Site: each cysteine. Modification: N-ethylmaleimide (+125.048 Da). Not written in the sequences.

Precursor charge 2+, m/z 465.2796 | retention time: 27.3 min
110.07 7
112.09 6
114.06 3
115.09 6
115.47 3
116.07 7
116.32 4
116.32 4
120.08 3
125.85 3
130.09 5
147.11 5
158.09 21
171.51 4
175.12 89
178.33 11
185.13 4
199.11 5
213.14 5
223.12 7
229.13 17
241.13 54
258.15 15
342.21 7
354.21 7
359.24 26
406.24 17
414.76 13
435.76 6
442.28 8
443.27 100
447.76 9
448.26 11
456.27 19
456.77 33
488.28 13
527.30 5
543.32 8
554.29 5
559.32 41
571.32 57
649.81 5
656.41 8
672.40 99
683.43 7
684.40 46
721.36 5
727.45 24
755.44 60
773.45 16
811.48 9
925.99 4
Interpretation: TRLAELAR [very strong]
Modifications: none
Molecular formula: C39H72N14O12
Monoisotopic mass: 928.5454 Da
Mass error: -0.8 ppm
Intensity explained: 73%
Residues the ladder does not order: none
Fragment ions:
112.09: imm(R-NH3)
158.09: y1-NH3
175.12: y1
185.13: int LA
229.13: y2-NH3
241.13: b2-NH3
258.15: b2
342.21: y3-NH3
354.21: b3-NH3
359.24: y3
406.24: y7-NH3 2+
414.76: y7 2+
442.28: b4
456.27: precursor-H2O 2+
456.77: precursor-NH3 2+
488.28: y4
554.29: b5-NH3
559.32: y5
571.32: b5
656.41: a6
672.40: y6
684.40: b6
727.45: a7
755.44: b7
811.48: y7-NH3

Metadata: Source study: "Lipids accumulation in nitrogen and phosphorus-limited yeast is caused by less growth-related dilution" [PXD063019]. Species in the dataset: Yarrowia lipolytica and Rhodotorula toruloides. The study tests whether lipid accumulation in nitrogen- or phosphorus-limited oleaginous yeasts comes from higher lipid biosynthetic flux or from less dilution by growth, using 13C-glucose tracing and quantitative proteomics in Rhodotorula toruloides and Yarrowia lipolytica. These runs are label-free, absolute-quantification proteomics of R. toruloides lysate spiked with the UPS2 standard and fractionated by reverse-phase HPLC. The sample: strain: IFO0880; material: cells; method: label-free data-dependent acquisition, Orbitrap Fusion Lumos. The protein sample was treated with trypsin for digestion. Fragmentation used: HCD.